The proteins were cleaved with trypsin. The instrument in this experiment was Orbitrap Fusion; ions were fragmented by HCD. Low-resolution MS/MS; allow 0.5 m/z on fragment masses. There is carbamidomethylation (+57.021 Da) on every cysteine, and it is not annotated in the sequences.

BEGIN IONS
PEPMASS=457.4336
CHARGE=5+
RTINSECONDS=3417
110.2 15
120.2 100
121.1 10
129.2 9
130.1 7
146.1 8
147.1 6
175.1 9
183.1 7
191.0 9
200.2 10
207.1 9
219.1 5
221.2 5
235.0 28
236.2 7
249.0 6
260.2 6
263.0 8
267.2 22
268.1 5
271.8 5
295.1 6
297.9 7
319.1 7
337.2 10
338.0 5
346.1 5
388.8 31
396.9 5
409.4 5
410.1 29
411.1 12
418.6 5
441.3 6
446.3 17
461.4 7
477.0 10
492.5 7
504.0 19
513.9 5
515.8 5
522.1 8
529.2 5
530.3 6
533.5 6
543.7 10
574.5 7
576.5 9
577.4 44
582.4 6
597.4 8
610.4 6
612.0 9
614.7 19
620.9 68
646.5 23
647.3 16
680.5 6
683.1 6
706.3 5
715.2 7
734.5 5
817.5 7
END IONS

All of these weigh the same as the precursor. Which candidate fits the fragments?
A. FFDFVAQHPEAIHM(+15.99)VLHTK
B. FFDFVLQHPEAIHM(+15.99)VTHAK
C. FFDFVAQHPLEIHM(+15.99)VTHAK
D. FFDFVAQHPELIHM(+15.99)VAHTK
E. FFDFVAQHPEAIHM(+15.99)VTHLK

The answer is E, FFDFVAQHPEAIHM(+15.99)VTHLK. For the b and y ions, the match counts are 15 for A, 9 for B, 12 for C, 14 for D and 17 for E.

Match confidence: 98%
Ions assigned: y2 260.2, y5 597.4, y9++ 533.5, y11++ 646.5, y12+++ 477.0, y14+++ 543.7, y15+++ 576.5, b2 295.1, b3 410.1, a2 267.2, Imm-H 110.2, Imm-F 120.2